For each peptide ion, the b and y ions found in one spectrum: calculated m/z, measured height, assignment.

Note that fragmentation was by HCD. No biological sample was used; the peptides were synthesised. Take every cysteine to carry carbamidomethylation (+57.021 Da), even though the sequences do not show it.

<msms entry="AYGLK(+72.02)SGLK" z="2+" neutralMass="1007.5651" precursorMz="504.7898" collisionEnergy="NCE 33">
<m_z>774.472 604.366 404.250 235.108 292.129 717.451 317.218 147.113 469.271 937.535 260.197 359.229 387.740 302.687 405.213</m_z>
<int>999 271 204 166 101 99 79 76 67 47 27 24 11 5 3</int>
<annotation>"y7" "y5" "y4" "b2" "b3" "y6" "y3" "y1" "y8^2+" "y8" "y2" "y6^2+" "y7^2+" "y5^2+" "b4"</annotation>
</msms>

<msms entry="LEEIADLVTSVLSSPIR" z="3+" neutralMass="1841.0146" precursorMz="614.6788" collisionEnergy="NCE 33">
<m_z>672.404 559.320 959.552 472.288 858.504 784.409 243.134 671.325 771.472 372.177 385.256 883.477 175.119 485.261 1058.620 556.298 984.525 193.132 1357.769 1171.704 1286.731 336.706 288.203 236.648 1071.557 280.164</m_z>
<int>999 893 408 323 297 289 285 281 217 212 135 97 93 72 59 28 14 13 11 11 10 10 8 7 6 6</int>
<annotation>"y6" "y5" "y9" "y4" "y8" "b7" "b2" "b6" "y7" "b3" "y3" "b8" "y1" "b4" "y10" "b5" "b9" "y3^2+" "y13" "y11" "y12" "y6^2+" "y2" "y4^2+" "b10" "y5^2+"</annotation>
</msms>

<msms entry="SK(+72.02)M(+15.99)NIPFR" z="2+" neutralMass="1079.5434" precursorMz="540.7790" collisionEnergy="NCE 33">
<m_z>419.240 793.403 646.367 175.119 288.155 532.324 322.187 549.234 435.191 662.318 497.263</m_z>
<int>999 462 423 388 354 127 86 77 72 45 45</int>
<annotation>"y3" "y6" "y5" "y1" "b2" "y4" "y2" "b4" "b3" "b5" "y7^2+"</annotation>
</msms>

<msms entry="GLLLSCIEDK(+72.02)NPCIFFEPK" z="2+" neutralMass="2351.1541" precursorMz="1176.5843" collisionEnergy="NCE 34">
<m_z>284.197 244.166 147.113 667.345 171.113 520.277</m_z>
<int>999 928 641 488 371 220</int>
<annotation>"b3" "y2" "y1" "y5" "b2" "y4"</annotation>
</msms>

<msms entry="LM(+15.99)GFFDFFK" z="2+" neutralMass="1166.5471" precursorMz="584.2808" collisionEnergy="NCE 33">
<m_z>907.435 703.345 441.250 294.181 147.113 556.277 261.127 850.413 1054.470 318.148 527.739 454.221 727.312 465.217</m_z>
<int>999 340 331 280 238 213 176 147 145 59 47 32 32 16</int>
<annotation>"y7" "y5" "y3" "y2" "y1" "y4" "b2" "y6" "y8" "b3" "y8^2+" "y7^2+" "b6" "b4"</annotation>
</msms>

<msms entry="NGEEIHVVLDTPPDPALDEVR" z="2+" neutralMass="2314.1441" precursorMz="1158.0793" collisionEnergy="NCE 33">
<m_z>799.431 680.300 779.368 403.230 430.157 1108.563 1209.611 274.187 175.119 878.437 301.114 543.241 172.072 1324.638 1536.790 1437.722 1106.548 1635.859 631.341</m_z>
<int>999 263 189 166 160 159 126 114 113 85 63 53 50 41 40 31 29 27 24</int>
<annotation>"y7" "b6" "b7" "y3" "b4" "y10" "y11" "y2" "y1" "b8" "b3" "b5" "b2" "y12" "y14" "y13" "b10" "y15" "y5"</annotation>
</msms>

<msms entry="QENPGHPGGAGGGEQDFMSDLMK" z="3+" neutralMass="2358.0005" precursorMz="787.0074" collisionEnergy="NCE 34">
<m_z>986.432 593.296 871.405 724.337 278.153 258.108 147.113 848.869 391.237 1696.731 506.264 1114.491 994.435 874.380 1414.598 372.151 1357.576 1116.482 1599.678 663.284 1002.439 800.343 437.694 1245.524 1243.533 1051.457 917.398 526.226 945.417 1542.656 744.809 945.909</m_z>
<int>999 829 740 709 473 463 426 408 404 353 259 254 224 202 199 164 133 125 110 109 102 93 78 78 69 65 45 42 40 40 32 30</int>
<annotation>"y8" "y5" "y7" "y6" "y2" "b2" "y1" "y17^2+" "y3" "y17" "y4" "y9" "y20^2+" "b9" "y13" "b3" "y12" "b13" "y16" "b6" "b11" "y16^2+" "b9^2+" "b14" "y10" "y21^2+" "y18^2+" "b5" "b10" "y15" "b16^2+" "y19^2+"</annotation>
</msms>

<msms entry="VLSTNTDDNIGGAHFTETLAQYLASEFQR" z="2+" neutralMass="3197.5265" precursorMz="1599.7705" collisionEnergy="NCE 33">
<m_z>1212.601 737.358 1013.505 666.321 1656.823 850.442 1426.733 1141.564 175.119 450.246 1325.685 1803.891 1555.775 1395.650 1940.950 303.178 213.160 1177.082 579.289 1073.511 1493.694 960.427 1234.596 616.330 970.979 846.384 300.192</m_z>
<int>999 966 707 686 672 663 658 592 542 533 495 426 351 263 263 209 198 190 164 100 98 88 84 83 73 70 70</int>
<annotation>"y10" "y6" "y8" "y5" "y14" "y7" "y12" "y9" "y1" "y3" "y11" "y15" "y13" "b14" "y16" "y2" "b2" "y21^2+" "y4" "b10" "y27^2+" "b9" "y22^2+" "b6" "y16^2+" "b8" "b3"</annotation>
</msms>

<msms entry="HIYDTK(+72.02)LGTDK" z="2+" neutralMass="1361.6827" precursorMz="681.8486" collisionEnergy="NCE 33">
<m_z>1112.547 251.150 420.209 1225.631 533.293 834.457 949.484 262.140 830.404 147.113 529.241 733.409 363.187 943.488 414.214 630.288 1000.510 1216.584 415.706 1101.557 472.248</m_z>
<int>999 634 293 223 210 196 161 117 113 87 67 66 65 49 47 29 28 26 13 12 8</int>
<annotation>"y9" "b2" "y4" "y10" "y5" "y7" "y8" "y2" "b6" "y1" "b4" "y6" "y3" "b7" "b3" "b5" "b8" "b10" "b6^2+" "b9" "b7^2+"</annotation>
</msms>

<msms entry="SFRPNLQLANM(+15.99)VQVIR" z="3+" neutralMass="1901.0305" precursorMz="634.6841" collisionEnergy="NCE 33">
<m_z>843.447 515.330 614.398 175.119 715.389 875.477 602.305 422.227 288.203 946.514 387.271 761.434 478.769 956.531 1059.598 235.108 391.209 644.827 358.198 1027.568 514.288 301.656 1141.611 438.242 571.309</m_z>
<int>999 588 562 547 510 482 466 407 374 339 338 257 249 218 193 176 170 163 150 141 107 99 79 61 56</int>
<annotation>"b7" "y4" "y5" "y1" "b6" "y7" "b5" "b7^2+" "y2" "y8" "y3" "y6" "b8^2+" "b8" "y9" "b2" "b3" "b11^2+" "b6^2+" "b9" "b9^2+" "b5^2+" "b10" "y7^2+" "b10^2+"</annotation>
</msms>

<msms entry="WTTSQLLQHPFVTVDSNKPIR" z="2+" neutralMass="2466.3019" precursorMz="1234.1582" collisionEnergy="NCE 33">
<m_z>1372.758 714.426 1509.817 1095.558 1029.569 1275.706 1637.876 385.256 1128.637 1638.864 175.119 717.357 1750.960 830.441</m_z>
<int>999 449 378 173 137 121 109 103 92 89 84 72 62 59</int>
<annotation>"y12" "y6" "y13" "b9" "y9" "y11" "y14" "y3" "y10" "b14" "y1" "b6" "y15" "b7"</annotation>
</msms>

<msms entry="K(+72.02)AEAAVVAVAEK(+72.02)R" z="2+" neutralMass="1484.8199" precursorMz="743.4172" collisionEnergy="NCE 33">
<m_z>844.489 943.557 745.420 1014.594 1214.674 401.203 1085.631 272.160 175.119 575.315 674.383 1285.711 472.240 375.235 543.277 642.346 504.278 741.414 812.451 373.214</m_z>
<int>999 833 739 700 677 608 552 473 254 253 253 243 207 172 167 106 78 47 34 28</int>
<annotation>"y7" "y8" "y6" "y9" "y11" "b3" "y10" "b2" "y1" "y4" "y5" "y12" "b4" "y2" "b5" "b6" "y3" "b7" "b8" "y6^2+"</annotation>
</msms>

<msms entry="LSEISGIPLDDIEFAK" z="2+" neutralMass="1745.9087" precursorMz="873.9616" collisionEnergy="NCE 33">
<m_z>1047.536 1304.673 330.166 494.261 1217.641 201.123 587.304 607.345 722.372 365.218 837.399 1160.620 147.113 524.271 218.150 443.250 1417.757 950.483 700.388 530.282 1546.800</m_z>
<int>999 217 198 126 110 107 89 87 80 66 51 49 48 32 29 29 27 22 10 7 6</int>
<annotation>"y9" "y12" "b3" "y4" "y11" "b2" "b6" "y5" "y6" "y3" "y7" "y10" "y1" "y9^2+" "y2" "b4" "y13" "y8" "b7" "b5" "y14"</annotation>
</msms>

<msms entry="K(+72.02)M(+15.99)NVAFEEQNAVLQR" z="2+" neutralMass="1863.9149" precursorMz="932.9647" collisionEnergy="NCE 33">
<m_z>1304.659 1233.622 1517.771 1086.554 348.159 462.202 175.119 957.511 561.270 416.262 1403.728 828.469 700.410 515.330 586.367 303.178 632.307 908.418 779.376</m_z>
<int>999 571 390 374 326 297 263 256 233 172 141 134 100 88 80 78 37 26 22</int>
<annotation>"y11" "y10" "y13" "y9" "b2" "b3" "y1" "y8" "b4" "y3" "y12" "y7" "y6" "y4" "y5" "y2" "b5" "b7" "b6"</annotation>
</msms>